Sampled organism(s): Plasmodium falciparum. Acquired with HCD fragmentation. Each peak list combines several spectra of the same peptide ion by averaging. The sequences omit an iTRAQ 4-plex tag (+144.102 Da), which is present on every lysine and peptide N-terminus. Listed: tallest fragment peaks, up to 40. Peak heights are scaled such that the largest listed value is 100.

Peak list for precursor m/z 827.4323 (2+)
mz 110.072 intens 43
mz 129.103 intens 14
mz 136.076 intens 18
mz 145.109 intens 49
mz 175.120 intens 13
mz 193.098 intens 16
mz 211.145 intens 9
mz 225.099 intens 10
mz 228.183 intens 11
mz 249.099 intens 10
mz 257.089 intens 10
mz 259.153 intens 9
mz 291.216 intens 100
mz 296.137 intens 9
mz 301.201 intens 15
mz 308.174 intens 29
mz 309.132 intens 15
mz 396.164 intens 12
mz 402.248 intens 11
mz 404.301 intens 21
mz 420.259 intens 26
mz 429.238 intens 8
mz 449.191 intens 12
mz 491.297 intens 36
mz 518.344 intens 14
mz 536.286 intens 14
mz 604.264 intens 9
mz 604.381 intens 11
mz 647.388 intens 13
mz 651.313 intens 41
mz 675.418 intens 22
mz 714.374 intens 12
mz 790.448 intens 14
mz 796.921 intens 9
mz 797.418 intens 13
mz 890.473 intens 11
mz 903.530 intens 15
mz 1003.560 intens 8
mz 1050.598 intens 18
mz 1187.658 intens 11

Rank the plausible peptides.
1. YVEDINEENIK (prob. 0.99)

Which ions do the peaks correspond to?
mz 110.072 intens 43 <none>
mz 129.103 intens 14 <none>
mz 136.076 intens 18 <immonium Y>
mz 145.109 intens 49 <cleaved tag>
mz 175.120 intens 13 <none>
mz 193.098 intens 16 <none>
mz 211.145 intens 9 <none>
mz 225.099 intens 10 <none>
mz 228.183 intens 11 <none>
mz 249.099 intens 10 <none>
mz 257.089 intens 10 <none>
mz 259.153 intens 9 <none>
mz 291.216 intens 100 <y(1)>
mz 296.137 intens 9 <none>
mz 301.201 intens 15 <none>
mz 308.174 intens 29 <b(1)>
mz 309.132 intens 15 <none>
mz 396.164 intens 12 <none>
mz 402.248 intens 11 <none>
mz 404.301 intens 21 <y(2)>
mz 420.259 intens 26 <none>
mz 429.238 intens 8 <none>
mz 449.191 intens 12 <none>
mz 491.297 intens 36 <none>
mz 518.344 intens 14 <y(3)>
mz 536.286 intens 14 <b(3)>
mz 604.264 intens 9 <none>
mz 604.381 intens 11 <none>
mz 647.388 intens 13 <y(4)>
mz 651.313 intens 41 <b(4)>
mz 675.418 intens 22 <none>
mz 714.374 intens 12 <none>
mz 790.448 intens 14 <none>
mz 796.921 intens 9 <none>
mz 797.418 intens 13 <none>
mz 890.473 intens 11 <y(6)>
mz 903.530 intens 15 <none>
mz 1003.560 intens 8 <y(7)>
mz 1050.598 intens 18 <none>
mz 1187.658 intens 11 <none>

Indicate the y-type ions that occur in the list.
y1, y2, y3, y4, y6 and y7.

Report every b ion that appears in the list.
b1, b3 and b4.

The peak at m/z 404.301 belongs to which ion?
Peak m/z 404.301 -> y(2): the last 2 residues (IK), charge 1+.